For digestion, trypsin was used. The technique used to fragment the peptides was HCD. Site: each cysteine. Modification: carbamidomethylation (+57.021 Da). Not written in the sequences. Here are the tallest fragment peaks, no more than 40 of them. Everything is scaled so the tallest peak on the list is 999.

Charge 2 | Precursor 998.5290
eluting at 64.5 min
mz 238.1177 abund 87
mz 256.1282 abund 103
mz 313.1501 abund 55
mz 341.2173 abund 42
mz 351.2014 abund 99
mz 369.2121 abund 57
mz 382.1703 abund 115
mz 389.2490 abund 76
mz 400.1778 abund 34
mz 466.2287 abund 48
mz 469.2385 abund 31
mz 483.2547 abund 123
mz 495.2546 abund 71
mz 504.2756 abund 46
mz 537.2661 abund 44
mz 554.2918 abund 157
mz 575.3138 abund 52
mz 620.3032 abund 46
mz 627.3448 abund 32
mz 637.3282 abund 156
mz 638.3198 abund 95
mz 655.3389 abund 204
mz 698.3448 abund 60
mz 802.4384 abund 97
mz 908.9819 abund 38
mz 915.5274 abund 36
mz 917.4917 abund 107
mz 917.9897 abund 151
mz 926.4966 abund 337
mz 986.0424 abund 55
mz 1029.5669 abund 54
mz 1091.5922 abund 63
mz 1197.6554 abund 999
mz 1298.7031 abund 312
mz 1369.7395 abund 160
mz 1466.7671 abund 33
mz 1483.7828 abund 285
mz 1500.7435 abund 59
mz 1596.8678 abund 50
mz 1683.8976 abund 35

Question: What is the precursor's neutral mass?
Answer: Result 1995.043 Da; calc: (m/z − 1.00728) × 2.

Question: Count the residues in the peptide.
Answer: The peptide has 19 residues.

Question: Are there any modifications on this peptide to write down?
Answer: Yes, the peptide has carbamylation on the N-terminus.

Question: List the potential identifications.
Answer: [+43.0058]-TPASINATPANINLADLTR
Estimated confidence: 99%
Other contenders: -

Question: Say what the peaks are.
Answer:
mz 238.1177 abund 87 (internal PAS-H2O)
mz 256.1282 abund 103 (internal PAS)
mz 313.1501 abund 55 (b3)
mz 341.2173 abund 42 (internal INL)
mz 351.2014 abund 99 (none)
mz 369.2121 abund 57 (internal PASI)
mz 382.1703 abund 115 (b4-H2O)
mz 389.2490 abund 76 (y3)
mz 400.1778 abund 34 (b4)
mz 466.2287 abund 48 (none)
mz 469.2385 abund 31 (none)
mz 483.2547 abund 123 (internal PASIN)
mz 495.2546 abund 71 (b5-H2O)
mz 504.2756 abund 46 (y4)
mz 537.2661 abund 44 (none)
mz 554.2918 abund 157 (internal PASINA)
mz 575.3138 abund 52 (y5)
mz 620.3032 abund 46 (none)
mz 627.3448 abund 32 (none)
mz 637.3282 abund 156 (none)
mz 638.3198 abund 95 (none)
mz 655.3389 abund 204 (none)
mz 698.3448 abund 60 (b7)
mz 802.4384 abund 97 (y7)
mz 908.9819 abund 38 (none)
mz 915.5274 abund 36 (y8)
mz 917.4917 abund 107 (y18-H2O++)
mz 917.9897 abund 151 (y18-NH3++)
mz 926.4966 abund 337 (y18++)
mz 986.0424 abund 55 (none)
mz 1029.5669 abund 54 (y9)
mz 1091.5922 abund 63 (none)
mz 1197.6554 abund 999 (y11)
mz 1298.7031 abund 312 (y12)
mz 1369.7395 abund 160 (y13)
mz 1466.7671 abund 33 (y14-NH3)
mz 1483.7828 abund 285 (y14)
mz 1500.7435 abund 59 (none)
mz 1596.8678 abund 50 (y15)
mz 1683.8976 abund 35 (y16)

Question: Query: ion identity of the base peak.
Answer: The ion at m/z 1197.6554 is y11, corresponding to the last 11 residues (PANINLADLTR), charge 1+.

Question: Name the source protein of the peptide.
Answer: Transcription elongation factor SPT6 (SUPT6H, Q7KZ85), residues 1532 to 1550.

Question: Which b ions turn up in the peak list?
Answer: b3, b4 and b7.